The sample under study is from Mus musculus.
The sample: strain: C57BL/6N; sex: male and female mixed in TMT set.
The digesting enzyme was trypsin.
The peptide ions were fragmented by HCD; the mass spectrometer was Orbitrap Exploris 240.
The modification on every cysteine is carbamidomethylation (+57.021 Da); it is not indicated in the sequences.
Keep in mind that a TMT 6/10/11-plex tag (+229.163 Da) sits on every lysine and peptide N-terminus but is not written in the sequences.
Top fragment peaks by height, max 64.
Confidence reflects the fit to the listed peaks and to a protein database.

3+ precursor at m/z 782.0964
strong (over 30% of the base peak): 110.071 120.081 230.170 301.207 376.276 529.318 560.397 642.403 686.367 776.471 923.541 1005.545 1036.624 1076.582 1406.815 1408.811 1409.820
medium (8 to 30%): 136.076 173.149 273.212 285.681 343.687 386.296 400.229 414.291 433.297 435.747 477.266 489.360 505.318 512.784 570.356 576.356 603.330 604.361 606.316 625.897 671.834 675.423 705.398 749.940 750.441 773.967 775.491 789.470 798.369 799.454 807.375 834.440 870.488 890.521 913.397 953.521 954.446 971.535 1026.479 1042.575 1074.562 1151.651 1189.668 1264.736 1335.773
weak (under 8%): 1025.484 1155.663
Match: AQEQLATALQNLEEAEK
Chance of being right: 0.99
Modifications: only the fixed ones
Matched intensity: 26%
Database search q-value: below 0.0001
Source protein: Tropomyosin alpha-4 chain (Tpm4, Q6IRU2)
Species: Mus musculus
Observed mass: 2343.267 Da
Order taken from the database: Q2-Q4, Q10-L12
Ion assignments: 376.276 [y1+] | 230.170 [cleaved tag] | 686.367 [b4+] | 301.207 [b1+] | 834.440 [y5+] | 799.454 [b5+] | 576.356 [y3+] | 705.398 [y4+] | 870.488 [b6+] | 505.318 [y2+] | 1042.575 [b8+] | 273.212 [a1+] | 971.535 [b7+] | 953.521 [b7-H2O+] | 1155.663 [b9+]
Likely interfering peptide: AIDLFTDAIK (2+), giving 414.291 [b2+] | 489.360 [y2+] | 529.318 [b3+] | 560.397 [y3+] | 642.403 [b4+] | 675.423 [y4+] | 776.471 [y5+] | 789.470 [b5+] | 890.521 [b6+] | 923.541 [y6+] | 1005.545 [b7+] | 1036.624 [y7+] | 1076.582 [b8+] | 1151.651 [y8+] | 1189.668 [b9+] | 1264.736 [y9+]